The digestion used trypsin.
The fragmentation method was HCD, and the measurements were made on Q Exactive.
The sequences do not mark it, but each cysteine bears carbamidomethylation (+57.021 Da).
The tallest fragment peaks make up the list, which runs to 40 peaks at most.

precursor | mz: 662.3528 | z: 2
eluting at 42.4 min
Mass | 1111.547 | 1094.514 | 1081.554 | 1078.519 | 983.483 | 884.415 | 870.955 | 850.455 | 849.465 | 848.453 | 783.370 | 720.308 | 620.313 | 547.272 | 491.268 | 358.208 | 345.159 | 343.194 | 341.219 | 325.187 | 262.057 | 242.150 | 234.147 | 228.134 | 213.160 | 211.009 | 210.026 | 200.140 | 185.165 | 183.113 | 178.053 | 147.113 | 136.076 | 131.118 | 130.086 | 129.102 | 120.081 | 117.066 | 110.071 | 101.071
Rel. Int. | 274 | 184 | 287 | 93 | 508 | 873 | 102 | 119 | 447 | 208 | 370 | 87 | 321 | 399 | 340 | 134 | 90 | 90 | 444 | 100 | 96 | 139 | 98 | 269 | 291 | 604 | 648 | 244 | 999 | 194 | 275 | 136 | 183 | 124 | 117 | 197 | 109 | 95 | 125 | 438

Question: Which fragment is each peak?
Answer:
147.11	y1 +K
491.27	y4 +CLA
620.31	y5 +E
783.37	y6 +Y
884.42	y7 +T
983.48	y8 +V
1111.55	y9 +Q
213.16	b2 +LV
341.22	b3 +Q
129.10	y1-18
130.09	y1-17
200.14	y2-18
1094.51	y9-17
547.27	y9-18^2
185.17	a2
228.13	int(VQ)
345.16	int(CLA)
101.07	imm Q
136.08	imm Y

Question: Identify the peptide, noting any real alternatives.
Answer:
  LVQVTYECLAK 99%